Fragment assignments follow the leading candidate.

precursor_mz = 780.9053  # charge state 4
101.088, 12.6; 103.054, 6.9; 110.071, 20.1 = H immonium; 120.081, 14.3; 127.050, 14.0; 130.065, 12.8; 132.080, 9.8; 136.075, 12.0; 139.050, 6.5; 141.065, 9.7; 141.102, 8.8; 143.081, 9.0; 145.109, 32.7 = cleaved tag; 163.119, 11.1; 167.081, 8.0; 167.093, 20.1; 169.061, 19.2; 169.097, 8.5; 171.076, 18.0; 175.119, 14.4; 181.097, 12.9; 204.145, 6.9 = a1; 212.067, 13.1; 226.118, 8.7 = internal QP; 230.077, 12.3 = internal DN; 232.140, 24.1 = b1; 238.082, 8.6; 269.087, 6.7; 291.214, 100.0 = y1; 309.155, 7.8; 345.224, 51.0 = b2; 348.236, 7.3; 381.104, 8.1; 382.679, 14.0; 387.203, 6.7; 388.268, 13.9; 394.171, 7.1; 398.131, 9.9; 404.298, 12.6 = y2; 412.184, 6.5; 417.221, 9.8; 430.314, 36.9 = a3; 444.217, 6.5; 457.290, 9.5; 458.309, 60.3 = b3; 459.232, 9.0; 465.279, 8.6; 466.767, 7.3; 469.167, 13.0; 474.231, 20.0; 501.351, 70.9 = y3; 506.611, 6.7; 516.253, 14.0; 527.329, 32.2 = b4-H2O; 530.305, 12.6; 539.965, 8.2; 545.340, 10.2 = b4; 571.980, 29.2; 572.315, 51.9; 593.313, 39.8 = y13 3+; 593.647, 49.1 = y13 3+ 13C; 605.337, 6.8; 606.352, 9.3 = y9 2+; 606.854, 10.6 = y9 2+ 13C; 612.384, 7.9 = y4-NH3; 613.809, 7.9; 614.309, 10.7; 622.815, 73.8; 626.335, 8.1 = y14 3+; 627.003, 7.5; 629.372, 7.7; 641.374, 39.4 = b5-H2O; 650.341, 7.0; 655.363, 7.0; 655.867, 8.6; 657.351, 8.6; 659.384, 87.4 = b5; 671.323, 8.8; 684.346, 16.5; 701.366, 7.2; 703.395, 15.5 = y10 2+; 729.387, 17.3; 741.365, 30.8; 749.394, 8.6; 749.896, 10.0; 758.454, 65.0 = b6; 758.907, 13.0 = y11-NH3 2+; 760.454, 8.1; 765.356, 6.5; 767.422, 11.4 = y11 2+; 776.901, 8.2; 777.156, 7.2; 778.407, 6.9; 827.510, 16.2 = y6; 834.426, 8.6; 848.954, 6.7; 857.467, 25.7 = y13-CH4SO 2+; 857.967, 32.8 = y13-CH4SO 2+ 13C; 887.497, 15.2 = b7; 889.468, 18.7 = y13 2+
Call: [+144.1021]-SLLSNVEGDNAVPM[+15.9949]QH[+57.0215]NNRPTQPLK[+144.1021]
Est. probability: 0.60
Alternatives: [+144.1021]-SLLSNVEGDNAVP[+15.9949]MQH[+57.0215]NNRPTQPLK[+144.1021] [0.30]
From protein: Carbonic anhydrase 1 (CA1, P00915) | Location: 229-253

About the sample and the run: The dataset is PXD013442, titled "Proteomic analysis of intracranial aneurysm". The specimen is from Homo sapiens. Pooled tissue disrupted in liquid nitrogen, lysed in 0.5% SDS/100 mM TEAB, BCA assay; serum pooled and depleted with MARS-14 column; iTRAQ labelling; LC-MS/MS on LTQ Orbitrap. Conditions of this sample: material: brain vessel tissue; groups in itraq mix: control and three intracranial aneurysm subgroups (pooled). The proteins were cleaved with trypsin. The fragmentation method was HCD, and the measurements were made on LTQ Orbitrap.